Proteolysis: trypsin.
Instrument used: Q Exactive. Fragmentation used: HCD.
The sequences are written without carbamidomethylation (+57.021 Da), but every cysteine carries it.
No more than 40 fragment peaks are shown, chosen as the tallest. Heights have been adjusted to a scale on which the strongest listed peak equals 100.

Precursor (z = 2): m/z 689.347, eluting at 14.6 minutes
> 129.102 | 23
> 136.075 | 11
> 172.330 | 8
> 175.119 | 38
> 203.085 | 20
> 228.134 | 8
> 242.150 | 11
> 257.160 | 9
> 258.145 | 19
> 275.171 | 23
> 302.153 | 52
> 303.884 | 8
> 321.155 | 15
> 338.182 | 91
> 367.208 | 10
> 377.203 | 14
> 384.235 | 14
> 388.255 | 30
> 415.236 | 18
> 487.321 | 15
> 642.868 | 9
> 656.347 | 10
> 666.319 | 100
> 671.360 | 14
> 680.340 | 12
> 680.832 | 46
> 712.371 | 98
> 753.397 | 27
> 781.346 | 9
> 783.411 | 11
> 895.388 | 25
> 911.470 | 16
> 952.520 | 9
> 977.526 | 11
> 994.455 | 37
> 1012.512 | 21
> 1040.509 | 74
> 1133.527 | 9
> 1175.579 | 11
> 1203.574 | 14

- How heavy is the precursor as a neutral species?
  (m/z − 1.00728) × 2 = 1376.679 Da.

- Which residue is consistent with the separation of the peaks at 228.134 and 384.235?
  Gap: 156.101 | Match: arginine (R) | Residue mass: 156.101

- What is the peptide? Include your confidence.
  - LNRVNDAQEYR (prob. 99%)

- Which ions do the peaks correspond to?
  666.319 [y5], 712.371 [b6], 338.182 [y2], 1040.509 [b9], 680.832 [precursor-17^2], 175.119 [y1], 994.455 [y8], 895.388 [y7], 1012.512 [a9], 911.470 [b8], 321.155 [y2-17], 384.235 [b3], 1203.574 [b10], 680.340 [precursor-18^2], 783.411 [b7], 136.075 [imm Y], 1175.579 [a10], 367.208 [b3-17], 1133.527 [y9-17], 781.346 [y6], 228.134 [b2]

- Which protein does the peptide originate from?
  Fetuin-B (FETUB, Q9UGM5), residues 64 to 74.

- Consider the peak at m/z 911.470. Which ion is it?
  Ion b8 is the peak at m/z 911.470: the first 8 residues (LNRVNDAQ), charge 1+.